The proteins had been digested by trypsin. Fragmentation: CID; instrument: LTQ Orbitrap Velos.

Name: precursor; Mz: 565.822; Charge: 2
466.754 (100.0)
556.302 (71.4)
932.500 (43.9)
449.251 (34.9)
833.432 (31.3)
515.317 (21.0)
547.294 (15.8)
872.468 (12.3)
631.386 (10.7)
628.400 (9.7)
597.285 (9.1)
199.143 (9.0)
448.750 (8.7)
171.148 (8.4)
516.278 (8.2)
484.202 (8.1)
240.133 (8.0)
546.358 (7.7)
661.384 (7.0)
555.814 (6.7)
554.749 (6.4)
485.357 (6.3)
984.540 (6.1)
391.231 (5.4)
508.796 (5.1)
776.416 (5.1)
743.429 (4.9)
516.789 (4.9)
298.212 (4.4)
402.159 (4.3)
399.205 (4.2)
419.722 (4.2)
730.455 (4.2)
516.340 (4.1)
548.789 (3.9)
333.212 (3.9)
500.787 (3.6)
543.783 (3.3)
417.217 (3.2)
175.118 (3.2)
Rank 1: VVVGDDTGKIK
Confidence: 99%
Mods: none
Elemental formula: C49H87N13O17
Monoisotopic mass: 1129.6343 Da
Backbone bonds with an ion: 6 of 10
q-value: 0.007
Specificity: one end was not made by the enzyme
Order taken from the database: T7-I10
Labelled peaks:
466.754 (100.0) y9++
556.302 (71.4) none
932.500 (43.9) y9
449.251 (34.9) none
833.432 (31.3) y8
515.317 (21.0) none
547.294 (15.8) none
872.468 (12.3) none
631.386 (10.7) none
628.400 (9.7) none
597.285 (9.1) none
199.143 (9.0) b2
448.750 (8.7) none
171.148 (8.4) a2
516.278 (8.2) none
484.202 (8.1) none
240.133 (8.0) none
546.358 (7.7) y5
661.384 (7.0) y6
555.814 (6.7) none
554.749 (6.4) none
485.357 (6.3) none
984.540 (6.1) b10
391.231 (5.4) none
508.796 (5.1) none
776.416 (5.1) y7
743.429 (4.9) none
516.789 (4.9) none
298.212 (4.4) b3
402.159 (4.3) none
399.205 (4.2) none
419.722 (4.2) none
730.455 (4.2) none
516.340 (4.1) none
548.789 (3.9) none
333.212 (3.9) none
500.787 (3.6) none
543.783 (3.3) none
417.217 (3.2) y8++
175.118 (3.2) none